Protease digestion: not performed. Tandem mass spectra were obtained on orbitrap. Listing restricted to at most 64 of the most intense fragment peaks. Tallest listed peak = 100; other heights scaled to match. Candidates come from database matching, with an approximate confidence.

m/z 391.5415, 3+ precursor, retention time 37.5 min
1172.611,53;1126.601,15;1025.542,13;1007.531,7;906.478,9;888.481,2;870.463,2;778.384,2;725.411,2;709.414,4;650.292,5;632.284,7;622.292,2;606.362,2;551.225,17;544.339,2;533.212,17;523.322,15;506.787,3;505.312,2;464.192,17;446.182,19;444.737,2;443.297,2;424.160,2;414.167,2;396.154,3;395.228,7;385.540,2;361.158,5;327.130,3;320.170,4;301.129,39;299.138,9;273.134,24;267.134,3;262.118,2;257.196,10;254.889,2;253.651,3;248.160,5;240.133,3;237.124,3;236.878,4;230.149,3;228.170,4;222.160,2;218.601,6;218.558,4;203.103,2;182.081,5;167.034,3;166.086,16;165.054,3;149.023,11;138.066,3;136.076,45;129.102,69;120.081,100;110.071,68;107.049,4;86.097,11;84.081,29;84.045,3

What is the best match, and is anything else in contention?
HYYSVKKTF, probability 99%

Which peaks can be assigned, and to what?
y1 = 166.086, y2 = 267.134, y3 = 395.228, y4 = 523.322, b2 = 301.129, b3 = 464.192, b4 = 551.225, b5 = 650.292, b6 = 778.384, b7 = 906.478, b8 = 1007.531, y4-H2O = 505.312, y4-NH3²⁺ = 253.651, b3-H2O = 446.182, b4-H2O = 533.212, b5-H2O = 632.284, b7-H2O²⁺ = 444.737, a2 = 273.134, precursor-H2O³⁺ = 385.540, precursor = 1172.611, int. VK = 228.170, int. KT = 230.149, int. KK = 257.196, int. YYS-H2O = 396.154, int. YYS = 414.167, int. SVKK = 443.297, K-NH3 immonium = 84.081, H immonium = 110.071, F immonium = 120.081, Y immonium = 136.076